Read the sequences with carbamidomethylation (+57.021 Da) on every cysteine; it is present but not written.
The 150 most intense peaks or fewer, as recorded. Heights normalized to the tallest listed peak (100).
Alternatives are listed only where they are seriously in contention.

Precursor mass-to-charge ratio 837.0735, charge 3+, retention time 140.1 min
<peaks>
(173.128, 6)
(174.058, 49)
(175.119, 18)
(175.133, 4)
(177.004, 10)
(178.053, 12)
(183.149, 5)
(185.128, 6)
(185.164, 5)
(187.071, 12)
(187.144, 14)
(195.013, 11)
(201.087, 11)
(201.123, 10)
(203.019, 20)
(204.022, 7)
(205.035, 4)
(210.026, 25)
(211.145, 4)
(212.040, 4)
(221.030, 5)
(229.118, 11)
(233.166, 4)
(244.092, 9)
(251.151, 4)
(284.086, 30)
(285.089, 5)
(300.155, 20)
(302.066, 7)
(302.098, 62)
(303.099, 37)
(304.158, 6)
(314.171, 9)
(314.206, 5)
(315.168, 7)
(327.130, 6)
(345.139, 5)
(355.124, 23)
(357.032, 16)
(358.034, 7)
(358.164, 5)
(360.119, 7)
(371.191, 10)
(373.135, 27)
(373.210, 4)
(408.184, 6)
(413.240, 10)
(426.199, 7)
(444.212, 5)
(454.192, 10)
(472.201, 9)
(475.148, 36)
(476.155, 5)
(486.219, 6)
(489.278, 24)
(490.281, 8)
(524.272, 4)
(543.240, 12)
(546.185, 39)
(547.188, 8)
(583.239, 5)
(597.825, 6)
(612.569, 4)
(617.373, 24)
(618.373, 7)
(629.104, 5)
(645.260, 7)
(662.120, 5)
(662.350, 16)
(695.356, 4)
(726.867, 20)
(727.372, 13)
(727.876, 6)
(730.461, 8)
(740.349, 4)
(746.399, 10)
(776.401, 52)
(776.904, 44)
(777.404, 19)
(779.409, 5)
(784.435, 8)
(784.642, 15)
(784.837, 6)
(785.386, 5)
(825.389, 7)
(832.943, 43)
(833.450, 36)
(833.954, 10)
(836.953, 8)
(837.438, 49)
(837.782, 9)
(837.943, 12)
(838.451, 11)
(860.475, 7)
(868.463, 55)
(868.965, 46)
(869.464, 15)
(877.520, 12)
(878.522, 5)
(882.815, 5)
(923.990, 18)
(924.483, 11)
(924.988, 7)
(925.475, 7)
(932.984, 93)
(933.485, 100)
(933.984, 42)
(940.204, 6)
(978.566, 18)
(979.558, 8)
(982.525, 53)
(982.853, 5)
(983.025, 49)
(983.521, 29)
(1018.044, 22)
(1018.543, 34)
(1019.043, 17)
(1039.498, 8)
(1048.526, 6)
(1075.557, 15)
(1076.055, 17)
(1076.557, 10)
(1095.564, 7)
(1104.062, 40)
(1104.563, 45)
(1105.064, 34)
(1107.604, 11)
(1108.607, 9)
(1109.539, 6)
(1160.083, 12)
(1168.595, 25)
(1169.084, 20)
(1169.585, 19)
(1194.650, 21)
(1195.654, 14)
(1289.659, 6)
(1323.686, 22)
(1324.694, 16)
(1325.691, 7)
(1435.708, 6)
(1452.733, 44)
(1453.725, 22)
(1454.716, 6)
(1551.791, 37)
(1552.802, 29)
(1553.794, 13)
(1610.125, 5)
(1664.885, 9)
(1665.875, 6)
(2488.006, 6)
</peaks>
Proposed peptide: (+42.01)-MEGDAVEAIVEESETFIKGKER 99%
Modified residues: acetylation on the N-terminus
Chemical formula: C107H173N27O40S
Matched intensity: 75%
Bonds covered: 21 of 21
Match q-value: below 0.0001
Source protein: Transcriptional repressor CTCF (CTCF, P49711)
Organism: Homo sapiens
Precursor neutral mass: 2508.199 Da
Residues the ladder does not order: none
Assignments:
ion	m/z
y1	175.12
y2	304.16
y4	489.28
y5	617.37
y6	730.46
y7	877.52
y8	978.57
y9	1107.60
y10	1194.65
y10++	597.83
y11	1323.69
y11++	662.35
y12	1452.73
y12++	726.87
y13	1551.79
y13++	776.40
y14	1664.89
y14++	832.94
y15++	868.46
y16++	932.98
y17++	982.53
y18++	1018.04
y19++	1075.56
y20++	1104.06
y21++	1168.60
b1	174.06
b3	360.12
b4	475.15
b5	546.19
b6	645.26
b19++	1039.50
y12-NH3	1435.71
y16-H2O++	923.99
y20-NH3++	1095.56
y21-NH3++	1160.08
internal-AI	185.13
internal-EG	187.07
internal-EA	201.09
internal-VE-CO	201.12
internal-VE	229.12
internal-GDA	244.09
internal-EGD-H2O	284.09
internal-AVE	300.16
internal-EGD	302.10
internal-EAI	314.17
internal-GKE	315.17
internal-AVEA	371.19
internal-EGDA	373.14
internal-VEAI	413.24
internal-EGD-H2O M+1	285.09
b4 M+1	476.16
y4 M+1	490.28
b5 M+1	547.19
y5 M+1	618.37
y12++ M+1	727.37
y12++ M+2	727.88
y13++ M+1	776.90
y13++ M+2	777.40
y14++ M+1	833.45
y14++ M+2	833.95
y15++ M+1	868.97
y15++ M+2	869.46
y7 M+1	878.52
y16++ M+1	933.49
y16++ M+2	933.98
y17++ M+1	983.03
y17++ M+2	983.52
y18++ M+1	1018.54
y18++ M+2	1019.04
y19++ M+1	1076.06
y19++ M+2	1076.56
y20++ M+1	1104.56
y20++ M+2	1105.06
y9 M+1	1108.61
y10 M+1	1195.65
y11 M+1	1324.69
y11 M+2	1325.69
y12 M+1	1453.73
y12 M+2	1454.72
y13 M+1	1552.80
y13 M+2	1553.79
y14 M+1	1665.88

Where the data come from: The study covers Homo sapiens and Mus musculus. The peptides result from digestion with trypsin. Measurements were performed with Q Exactive as the instrument.